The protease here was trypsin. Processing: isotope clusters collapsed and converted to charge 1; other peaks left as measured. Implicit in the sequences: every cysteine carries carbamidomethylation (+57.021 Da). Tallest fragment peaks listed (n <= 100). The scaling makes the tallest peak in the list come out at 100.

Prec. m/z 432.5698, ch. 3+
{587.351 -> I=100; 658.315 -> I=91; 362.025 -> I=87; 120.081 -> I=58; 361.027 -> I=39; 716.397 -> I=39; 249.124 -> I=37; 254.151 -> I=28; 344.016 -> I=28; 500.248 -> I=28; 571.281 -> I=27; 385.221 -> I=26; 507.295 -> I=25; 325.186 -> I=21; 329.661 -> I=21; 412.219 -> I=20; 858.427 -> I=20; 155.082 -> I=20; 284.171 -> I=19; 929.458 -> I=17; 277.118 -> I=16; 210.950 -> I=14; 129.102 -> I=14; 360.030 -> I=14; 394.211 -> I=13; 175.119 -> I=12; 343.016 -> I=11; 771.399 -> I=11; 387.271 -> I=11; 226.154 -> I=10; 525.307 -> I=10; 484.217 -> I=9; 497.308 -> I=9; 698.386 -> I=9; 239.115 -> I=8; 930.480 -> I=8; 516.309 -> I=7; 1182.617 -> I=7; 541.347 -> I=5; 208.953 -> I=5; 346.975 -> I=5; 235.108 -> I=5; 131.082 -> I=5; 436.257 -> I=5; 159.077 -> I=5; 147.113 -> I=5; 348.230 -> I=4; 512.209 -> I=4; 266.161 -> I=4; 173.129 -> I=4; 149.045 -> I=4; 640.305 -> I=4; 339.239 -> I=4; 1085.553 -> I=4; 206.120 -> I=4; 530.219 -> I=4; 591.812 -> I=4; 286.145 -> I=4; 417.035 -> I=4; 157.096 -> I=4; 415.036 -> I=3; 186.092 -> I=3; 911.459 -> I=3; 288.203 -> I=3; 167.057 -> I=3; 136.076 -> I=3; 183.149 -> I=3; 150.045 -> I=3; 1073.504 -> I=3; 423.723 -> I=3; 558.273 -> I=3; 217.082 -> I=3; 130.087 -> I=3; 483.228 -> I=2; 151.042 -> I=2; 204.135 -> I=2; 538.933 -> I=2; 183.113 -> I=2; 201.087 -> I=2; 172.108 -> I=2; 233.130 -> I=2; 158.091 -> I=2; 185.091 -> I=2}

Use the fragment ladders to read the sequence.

Given a precursor m/z of 432.5698 and a charge of 3+, the neutral mass equals 1294.688 Da.

Starting from water plus a proton (19.018), the y series reads from the C-terminus:
y1 147.113: +128.095 = K
y2 284.171: +137.058 = H
y3 385.221: +101.050 = T
y4 500.248: +115.027 = D
y5 571.281: +71.033 = A
y6 658.315: +87.034 = S
y7 771.399: +113.084 = L/I
y8 858.427: +87.028 = S
y9 929.458: +71.031 = A
y ion 1085.553: +156.095 = perhaps R, or G + V (order unknown)
y ion 1182.617: +97.064 = P
Final y -> MH+: 113.08 = L/I

Sequence with mass gaps: LP[gap 156.095]ASLSADTHK. I and L are not distinguished.

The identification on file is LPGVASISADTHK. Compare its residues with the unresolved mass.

156.095 Da is GV, whose residues add up to 156.090.
Its calculated mass is 1294.688 Da, and the precursor gives 1294.688.

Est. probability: 0.99
Ions assigned:
  129.10 y1-H2O
  130.09 y1-NH3
  147.11 y1
  183.15 a2
  254.15 int(PGV)
  266.16 y2-H2O
  284.17 y2
  286.15 y5^2+
  325.19 int(PGVA)
  329.66 y6^2+
  385.22 y3
  412.22 int(PGVAS)
  483.23 y4-NH3
  497.31 a6
  500.25 y4
  507.30 b6-H2O
  525.31 b6
  571.28 y5
  591.81 y12^2+
  640.31 y6-H2O
  658.32 y6
  771.40 y7
  858.43 y8
  911.46 y9-H2O
  929.46 y9
  1085.55 y11
  1182.62 y12